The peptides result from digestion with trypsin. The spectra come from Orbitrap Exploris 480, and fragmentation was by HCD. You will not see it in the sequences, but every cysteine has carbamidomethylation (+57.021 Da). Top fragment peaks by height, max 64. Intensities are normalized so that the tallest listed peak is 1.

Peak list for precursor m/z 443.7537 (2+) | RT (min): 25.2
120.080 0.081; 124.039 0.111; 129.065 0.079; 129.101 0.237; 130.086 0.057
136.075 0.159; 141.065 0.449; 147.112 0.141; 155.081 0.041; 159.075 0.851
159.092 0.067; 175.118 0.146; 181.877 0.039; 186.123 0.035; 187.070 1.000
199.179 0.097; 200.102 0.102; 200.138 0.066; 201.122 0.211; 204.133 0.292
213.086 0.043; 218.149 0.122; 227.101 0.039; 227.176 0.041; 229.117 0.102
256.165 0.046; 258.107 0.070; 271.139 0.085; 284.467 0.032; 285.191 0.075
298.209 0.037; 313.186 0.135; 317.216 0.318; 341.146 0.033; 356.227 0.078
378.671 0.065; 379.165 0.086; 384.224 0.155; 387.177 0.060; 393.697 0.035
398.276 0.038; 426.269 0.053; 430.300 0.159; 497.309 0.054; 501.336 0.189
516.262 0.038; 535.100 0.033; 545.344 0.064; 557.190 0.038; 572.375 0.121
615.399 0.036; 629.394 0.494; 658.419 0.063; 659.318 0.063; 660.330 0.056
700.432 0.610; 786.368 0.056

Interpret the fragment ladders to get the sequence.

The precursor's neutral mass is 885.493 Da, given m/z 443.7537 and charge 2+.

y ladder from the C-terminus, baseline water + proton = 19.018:
y1 147.112: +128.094 = K
y2 204.133: +57.021 = G
y3 317.216: +113.083 = L/I
y4 430.300: +113.084 = L/I
y5 501.336: +71.036 = A
y6 572.375: +71.039 = A
y7 629.394: +57.019 = G
y8 700.432: +71.038 = A
Interval from the last y ion to the full peptide (MH+): 186.07 = perhaps W, or A + D, or E + G (order unknown)

b series, N-terminal end first, starting from the mass of a proton (1.007):
b? 187.070: +186.063 = perhaps W, or A + D, or E + G (order unknown)
b? 258.107: +71.037 = A

So far the sequence reads (186.063 Da)AGAALLGK, with masses in place of the unread parts. Any L could be I.

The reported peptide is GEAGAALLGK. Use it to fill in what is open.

- GE: calculated 186.064, observed 186.063
Total: 885.492 Da calculated, 885.493 Da from the precursor.

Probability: 0.99
Annotation:
ion	m/z
y1	147.112
y2	204.133
y3	317.216
y4	430.300
y5	501.336
y6	572.375
y7	629.394
y8	700.432
b2	187.070
b3	258.107
y1-H2O	129.101
y1-NH3	130.086
y2-H2O	186.123
a2	159.075
AG internal	129.065
LL-CO internal	199.179
AGA internal	200.102
LL internal	227.176
AAL internal	256.165
AGAA internal	271.139
ALL internal	298.209
GAAL internal	313.186